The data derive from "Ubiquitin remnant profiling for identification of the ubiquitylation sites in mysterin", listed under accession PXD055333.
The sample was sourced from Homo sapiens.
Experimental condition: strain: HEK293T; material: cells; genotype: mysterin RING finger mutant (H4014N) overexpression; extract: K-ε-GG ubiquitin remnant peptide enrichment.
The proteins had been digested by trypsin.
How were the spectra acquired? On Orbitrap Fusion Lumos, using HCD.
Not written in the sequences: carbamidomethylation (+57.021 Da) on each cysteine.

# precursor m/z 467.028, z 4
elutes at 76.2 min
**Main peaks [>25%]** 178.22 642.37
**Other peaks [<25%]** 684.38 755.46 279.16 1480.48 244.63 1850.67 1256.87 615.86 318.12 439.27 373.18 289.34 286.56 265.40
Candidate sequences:
1. YARPPVLAK(+114.04)LPAWIR (prob. 90%)
Modifications: a diglycine remnant of ubiquitin on K9
Molecular formula: C89H141N25O19
Calculated monoisotopic mass: 1864.0836 Da
Matched intensity: 38%
Backbone bonds with an ion: 4 of 14
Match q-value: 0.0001
Observed mass: 1864.083 Da
Order taken from the database: Y1-P4, P5-V6, L7-K9, P11-R15
Peak identities: 642.37 = y5; 684.38 = b6; 755.46 = y6; 244.63 = b4++